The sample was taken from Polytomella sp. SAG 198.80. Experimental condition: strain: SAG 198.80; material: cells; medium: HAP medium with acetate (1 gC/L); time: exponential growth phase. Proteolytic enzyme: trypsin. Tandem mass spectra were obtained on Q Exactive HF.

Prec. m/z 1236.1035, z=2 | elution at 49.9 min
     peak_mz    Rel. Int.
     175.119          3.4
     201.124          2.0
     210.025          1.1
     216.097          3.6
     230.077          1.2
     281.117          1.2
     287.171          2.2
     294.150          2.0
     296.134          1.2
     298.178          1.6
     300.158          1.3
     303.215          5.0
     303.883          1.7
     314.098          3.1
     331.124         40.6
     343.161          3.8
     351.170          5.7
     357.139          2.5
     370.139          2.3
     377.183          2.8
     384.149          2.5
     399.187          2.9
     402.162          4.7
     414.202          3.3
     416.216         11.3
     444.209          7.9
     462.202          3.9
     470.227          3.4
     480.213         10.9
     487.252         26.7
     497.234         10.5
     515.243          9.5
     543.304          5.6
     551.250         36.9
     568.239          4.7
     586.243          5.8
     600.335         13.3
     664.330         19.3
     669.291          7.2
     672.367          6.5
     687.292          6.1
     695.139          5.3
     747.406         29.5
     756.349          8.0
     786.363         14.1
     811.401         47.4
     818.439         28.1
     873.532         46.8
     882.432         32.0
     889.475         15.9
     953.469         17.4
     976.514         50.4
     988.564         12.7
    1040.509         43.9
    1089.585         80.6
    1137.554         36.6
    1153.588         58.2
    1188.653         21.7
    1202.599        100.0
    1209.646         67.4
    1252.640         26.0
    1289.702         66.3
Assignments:
* 216.097 = b2
* 230.077 = int. GDG
* 287.171 = y3-CH4SO
* 294.150 = y2
* 314.098 = b3-NH3
* 331.124 = b3
* 343.161 = int. NDL
* 351.170 = y3
* 377.183 = int. SAAF
* 416.216 = a4
* 444.209 = b4
* 462.202 = y4-H2O
* 480.213 = y4
* 487.252 = a5
* 497.234 = b5-H2O
* 515.243 = b5
* 551.250 = y5
* 600.335 = y6-CH4SO
* 664.330 = y6
* 669.291 = b7-H2O
* 687.292 = b7
* 747.406 = y7-CH4SO
* 811.401 = y7
* 818.439 = y8-CH4SO
* 882.432 = y8
* 889.475 = y9-CH4SO
* 953.469 = y9
* 1040.509 = y10
* 1089.585 = y11-CH4SO
* 1153.588 = y11
* 1188.653 = y12-CH4SO
* 1252.640 = y12
* 1289.702 = y13-CH4SO
Candidates, best first:
1. TNDLAGDGTTTATVLSAAFIAEGM(ox)K: high
Modified residues: oxidation on M24; Calculated monoisotopic mass: 2470.1897 Da; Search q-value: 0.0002; Observed mass: 2470.192 Da; Stretches of unproven order: T1-N2, G6-D7, G8-T13, M24-K25